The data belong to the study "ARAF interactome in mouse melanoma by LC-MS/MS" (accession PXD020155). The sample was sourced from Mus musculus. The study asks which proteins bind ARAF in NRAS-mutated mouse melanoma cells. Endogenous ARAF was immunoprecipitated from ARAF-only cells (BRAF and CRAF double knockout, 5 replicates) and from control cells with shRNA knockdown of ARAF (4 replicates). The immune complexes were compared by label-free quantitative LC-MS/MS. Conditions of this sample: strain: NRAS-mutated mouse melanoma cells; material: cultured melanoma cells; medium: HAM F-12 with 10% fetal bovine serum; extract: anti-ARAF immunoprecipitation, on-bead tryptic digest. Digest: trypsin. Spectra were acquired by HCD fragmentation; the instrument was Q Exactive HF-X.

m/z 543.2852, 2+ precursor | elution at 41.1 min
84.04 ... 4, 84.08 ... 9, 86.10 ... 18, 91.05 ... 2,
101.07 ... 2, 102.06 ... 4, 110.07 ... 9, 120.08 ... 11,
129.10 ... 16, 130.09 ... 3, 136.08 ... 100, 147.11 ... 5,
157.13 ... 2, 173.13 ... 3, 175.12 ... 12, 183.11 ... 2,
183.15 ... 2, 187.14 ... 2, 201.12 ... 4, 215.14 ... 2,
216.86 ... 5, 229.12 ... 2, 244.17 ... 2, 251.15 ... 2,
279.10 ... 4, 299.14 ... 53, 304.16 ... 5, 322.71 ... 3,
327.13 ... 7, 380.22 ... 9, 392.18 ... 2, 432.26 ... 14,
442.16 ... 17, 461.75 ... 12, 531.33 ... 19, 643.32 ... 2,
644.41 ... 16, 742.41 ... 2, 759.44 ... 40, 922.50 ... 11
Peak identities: 84.04: immonium E-H2O; 84.08: immonium K-NH3; 86.10: immonium L/I; 102.06: immonium E; 136.08: immonium Y; 175.12: y(1); 201.12: internal DL-CO; 229.12: internal DL; 279.10: internal YD; 299.14: a(2); 304.16: y(2); 322.71: y(5)^2; 327.13: b(2); 380.22: y(6)^2; 392.18: internal YDL; 432.26: y(3); 442.16: b(3); 461.75: y(7)^2; 531.33: y(4); 644.41: y(5); 742.41: y(6)-NH3; 759.44: y(6); 922.50: y(7)
Interpretation: YYDLVKER
Posterior probability: 99%
Not ruled out: nothing close
Molecular formula: C50H76N12O15; Calculated mass: 1084.5553 Da; Mass error: +0.5 ppm; Backbone bonds with an ion: 7 of 7; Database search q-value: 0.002; Taxon: Mus musculus; Termini: one end was not made by the enzyme; Residues the ladder does not order: none